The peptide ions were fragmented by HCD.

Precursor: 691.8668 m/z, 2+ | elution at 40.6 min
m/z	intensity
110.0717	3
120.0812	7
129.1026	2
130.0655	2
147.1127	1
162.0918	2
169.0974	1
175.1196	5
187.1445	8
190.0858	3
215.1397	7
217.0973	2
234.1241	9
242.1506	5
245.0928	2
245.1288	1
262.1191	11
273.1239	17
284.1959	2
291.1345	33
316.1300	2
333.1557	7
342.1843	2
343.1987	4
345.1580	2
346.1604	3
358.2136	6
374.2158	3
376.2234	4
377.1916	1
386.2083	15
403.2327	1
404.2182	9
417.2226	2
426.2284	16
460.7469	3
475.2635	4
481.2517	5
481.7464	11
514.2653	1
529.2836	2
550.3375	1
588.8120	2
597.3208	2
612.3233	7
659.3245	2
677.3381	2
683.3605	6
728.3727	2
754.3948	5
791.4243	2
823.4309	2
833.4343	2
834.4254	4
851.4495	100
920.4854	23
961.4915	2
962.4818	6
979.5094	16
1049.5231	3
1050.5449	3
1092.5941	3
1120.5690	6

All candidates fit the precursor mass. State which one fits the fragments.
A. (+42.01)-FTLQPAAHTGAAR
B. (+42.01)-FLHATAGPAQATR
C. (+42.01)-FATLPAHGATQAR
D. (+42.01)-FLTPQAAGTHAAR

Candidate A: (+42.01)-FTLQPAAHTGAAR. Matched b and y fragment ions: 15 for A, 8 for B, 5 for C and 9 for D.

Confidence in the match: very high
Matched peaks: 110.0717 (imm H); 120.0812 (imm F); 162.0918 (a(1)); 169.0974 (PA internal); 175.1196 (y(1)); 187.1445 (TL-CO internal); 190.0858 (b(1)); 215.1397 (TL internal); 242.1506 (LQ internal); 273.1239 (b(2)-H2O); 291.1345 (b(2)); 342.1843 (y(7)²⁺); 343.1987 (TLQ internal); 374.2158 (y(4)); 376.2234 (a(3)); 377.1916 (PAAH internal); 386.2083 (b(3)-H2O); 404.2182 (b(3)); 417.2226 (y(9)-H2O²⁺); 426.2284 (y(9)²⁺); 475.2635 (y(5)); 481.2517 (y(10)-H2O²⁺); 481.7464 (y(10)-NH3²⁺); 514.2653 (b(4)-H2O); 588.8120 (y(12)-NH3²⁺); 597.3208 (y(12)²⁺); 612.3233 (y(6)); 683.3605 (y(7)); 754.3948 (y(8)); 833.4343 (y(9)-H2O); 834.4254 (y(9)-NH3); 851.4495 (y(9)); 961.4915 (y(10)-H2O); 962.4818 (y(10)-NH3); 979.5094 (y(10)); 1092.5941 (y(11))